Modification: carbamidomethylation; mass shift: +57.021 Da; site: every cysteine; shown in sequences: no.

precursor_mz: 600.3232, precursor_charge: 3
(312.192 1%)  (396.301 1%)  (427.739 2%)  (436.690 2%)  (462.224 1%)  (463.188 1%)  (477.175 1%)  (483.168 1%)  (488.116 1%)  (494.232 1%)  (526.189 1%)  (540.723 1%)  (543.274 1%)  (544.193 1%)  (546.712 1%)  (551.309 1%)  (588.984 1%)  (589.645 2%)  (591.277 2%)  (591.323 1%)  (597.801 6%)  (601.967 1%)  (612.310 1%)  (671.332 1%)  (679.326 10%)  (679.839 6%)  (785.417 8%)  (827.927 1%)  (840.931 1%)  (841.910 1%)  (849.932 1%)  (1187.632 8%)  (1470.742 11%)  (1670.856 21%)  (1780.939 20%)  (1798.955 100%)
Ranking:
  KTVIYPNERNPQSPR, confident, 99%
Modified residues: none | Molecular formula: C78H127N25O24 | Bond coverage: 7 of 14 | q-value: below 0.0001 | Protein's organism: Caulobacter vibrioides
Identified fragments:
(312.192 1%)(b3-NH3)  (396.301 1%)(none)  (427.739 2%)(y7 2+)  (436.690 2%)(none)  (462.224 1%)(none)  (463.188 1%)(none)  (477.175 1%)(none)  (483.168 1%)(none)  (488.116 1%)(none)  (494.232 1%)(none)  (526.189 1%)(none)  (540.723 1%)(none)  (543.274 1%)(none)  (544.193 1%)(none)  (546.712 1%)(none)  (551.309 1%)(b9 2+)  (588.984 1%)(none)  (589.645 2%)(none)  (591.277 2%)(none)  (591.323 1%)(none)  (597.801 6%)(y10 2+)  (601.967 1%)(none)  (612.310 1%)(none)  (671.332 1%)(none)  (679.326 10%)(y11 2+)  (679.839 6%)(none)  (785.417 8%)(y13 2+)  (827.927 1%)(none)  (840.931 1%)(none)  (841.910 1%)(none)  (849.932 1%)(none)  (1187.632 8%)(none)  (1470.742 11%)(y12)  (1670.856 21%)(y14)  (1780.939 20%)(none)  (1798.955 100%)(precursor)

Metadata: Sample: Caulobacter vibrioides NA1000. The sample: strain: NA1000; medium: PYE. Digestion: trypsin. For these measurements the instrument was timsTOF Pro.